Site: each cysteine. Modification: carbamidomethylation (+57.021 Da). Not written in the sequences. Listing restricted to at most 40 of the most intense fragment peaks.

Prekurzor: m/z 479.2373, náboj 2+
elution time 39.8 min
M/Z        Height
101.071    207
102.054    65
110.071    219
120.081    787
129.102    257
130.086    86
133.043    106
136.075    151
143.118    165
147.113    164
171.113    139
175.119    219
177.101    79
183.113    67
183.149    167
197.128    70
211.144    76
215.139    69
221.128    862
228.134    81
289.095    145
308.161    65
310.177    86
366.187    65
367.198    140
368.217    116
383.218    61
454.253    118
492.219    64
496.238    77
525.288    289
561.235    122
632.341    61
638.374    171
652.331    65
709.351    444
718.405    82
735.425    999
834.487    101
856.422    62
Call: TFGGVEGYK
Estimated confidence: 99%
Close rivals: nothing close
PTMs: none
Precursor mass error: -0.3 ppm
Bond coverage: 7 of 8
From protein: Transcription antitermination protein NusB (nusB, Q1LJV8)
Location: 141-149
Species: Cupriavidus metallidurans
Residues whose order the peaks leave open: G4-V5
Labelled peaks:
221.128  a2
120.081  imm(F)
709.351  y7
129.102  y1-H2O
147.113  y1
136.075  imm(Y)
367.198  y3
130.086  y1-NH3
310.177  y2
496.238  y4
652.331  y6
102.054  imm(E)
856.422  y8
Likely co-fragmented peptide: LGGSCQVPLAAHAR/3 at m/z 479.59, with b2 171.113, y1 175.119, b3 228.134, y3 383.218, y4 454.253, y5 525.288, y6 638.374, y7 735.425

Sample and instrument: The sample was prepared from Cupriavidus metallidurans CH34. Sample details: medium: Tris-buffered mineral salt medium with sodium gluconate. The peptides come from proteins digested with trypsin. Acquisition: HCD on Orbitrap Exploris 480.